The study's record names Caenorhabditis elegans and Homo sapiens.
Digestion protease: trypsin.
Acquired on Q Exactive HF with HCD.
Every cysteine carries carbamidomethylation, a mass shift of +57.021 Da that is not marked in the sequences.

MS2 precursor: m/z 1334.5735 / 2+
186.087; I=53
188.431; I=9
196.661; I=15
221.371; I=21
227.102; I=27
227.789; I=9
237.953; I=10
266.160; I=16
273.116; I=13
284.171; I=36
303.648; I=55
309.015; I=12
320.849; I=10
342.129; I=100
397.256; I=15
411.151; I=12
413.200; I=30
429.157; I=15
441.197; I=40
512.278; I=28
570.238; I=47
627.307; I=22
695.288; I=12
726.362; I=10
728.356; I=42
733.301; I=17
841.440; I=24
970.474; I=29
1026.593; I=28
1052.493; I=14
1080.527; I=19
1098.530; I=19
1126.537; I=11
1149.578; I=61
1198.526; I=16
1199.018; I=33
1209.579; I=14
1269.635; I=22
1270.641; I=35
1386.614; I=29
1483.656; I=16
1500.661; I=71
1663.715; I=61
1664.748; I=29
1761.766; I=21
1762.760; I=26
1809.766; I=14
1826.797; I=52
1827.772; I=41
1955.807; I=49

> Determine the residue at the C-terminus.
K = lysine.

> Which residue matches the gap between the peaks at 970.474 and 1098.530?
The spacing of 128.056 matches glutamine (Q), whose residue mass is 128.059.

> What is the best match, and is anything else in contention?
NASPEDVEYYNCQQELTDDLHK (prob. 99%)

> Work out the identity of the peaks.
284.171 y2; 397.256 y3; 512.278 y4; 627.307 y5; 728.356 y6; 841.440 y7; 970.474 y8; 1098.530 y9; 1386.614 y11; 1500.661 y12; 1663.715 y13; 1826.797 y14; 1955.807 y15; 1198.526 y19++; 186.087 b2; 273.116 b3; 266.160 y2-H2O; 1080.527 y9-H2O; 1209.579 y10-NH3; 1483.656 y12-NH3; 1809.766 y14-NH3; 695.288 b7-H2O; 227.102 int(PE); 342.129 int(PED); 429.157 int(SPED); 441.197 int(PEDV); 570.238 int(PEDVE); 733.301 int(PEDVEY); 1199.018 y19++ isotope

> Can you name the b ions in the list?
b2 and b3.

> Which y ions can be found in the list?
y2, y3, y4, y5, y6, y7, y8, y9, y11, y12, y13, y14, y15 and y19.